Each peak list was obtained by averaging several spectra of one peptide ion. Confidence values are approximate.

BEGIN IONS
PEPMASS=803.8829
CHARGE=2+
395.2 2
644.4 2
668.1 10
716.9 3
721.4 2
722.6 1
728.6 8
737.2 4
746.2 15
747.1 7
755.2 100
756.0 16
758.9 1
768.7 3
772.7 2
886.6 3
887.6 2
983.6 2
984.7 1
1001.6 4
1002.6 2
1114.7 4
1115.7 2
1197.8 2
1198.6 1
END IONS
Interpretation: SSHT(ph)LDNKELQVR
Estimated confidence: 40%
Alternatives: S(ph)SHTLDNKELQVR - 30%; SS(ph)HTLDNKELQVR - 25%
Too few site-determining ions to place the modification firmly.
Annotation, taking the likeliest candidate:
b4-98	395.2
y5	644.4
b12-98^2+ or y11-98^2+	668.1
b6	721.4
b7-98	737.2
parent-98^2+	755.2
y7	886.6
y7 M+1	887.6
y8-18	983.6
y8	1001.6
y8 M+1	1002.6
y9	1114.7
y9 M+1	1115.7
y10-98	1197.8
y10-98 M+1	1198.6

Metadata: Derived from Plasmodium falciparum. Which fragmentation method? CID. Fragment masses are of low resolution, good to about 0.5 m/z.